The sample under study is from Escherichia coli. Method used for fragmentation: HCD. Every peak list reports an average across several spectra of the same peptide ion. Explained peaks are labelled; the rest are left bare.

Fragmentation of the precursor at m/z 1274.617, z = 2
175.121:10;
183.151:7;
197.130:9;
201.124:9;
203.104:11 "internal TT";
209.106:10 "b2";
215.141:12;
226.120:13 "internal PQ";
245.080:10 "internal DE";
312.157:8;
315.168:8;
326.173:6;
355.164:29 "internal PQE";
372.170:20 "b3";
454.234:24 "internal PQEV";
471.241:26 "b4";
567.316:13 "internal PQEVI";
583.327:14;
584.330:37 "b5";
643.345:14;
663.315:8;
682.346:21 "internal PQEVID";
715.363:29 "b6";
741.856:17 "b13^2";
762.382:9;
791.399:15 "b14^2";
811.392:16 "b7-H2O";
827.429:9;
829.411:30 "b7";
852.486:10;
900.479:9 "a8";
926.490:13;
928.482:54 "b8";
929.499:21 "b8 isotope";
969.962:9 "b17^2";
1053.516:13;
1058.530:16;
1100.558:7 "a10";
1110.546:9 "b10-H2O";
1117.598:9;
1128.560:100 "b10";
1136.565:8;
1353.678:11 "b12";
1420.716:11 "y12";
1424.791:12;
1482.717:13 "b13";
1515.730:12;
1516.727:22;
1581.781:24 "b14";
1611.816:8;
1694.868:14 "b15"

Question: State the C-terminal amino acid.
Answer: F = phenylalanine.

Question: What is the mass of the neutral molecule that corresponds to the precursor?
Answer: The neutral mass is 2547.219 Da, from (m/z − 1.00728) × 2.

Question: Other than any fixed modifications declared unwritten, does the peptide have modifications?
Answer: No, nothing to report.

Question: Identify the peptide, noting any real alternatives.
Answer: AHYVLMNVEAPQEVIDELETTF, probability 0.99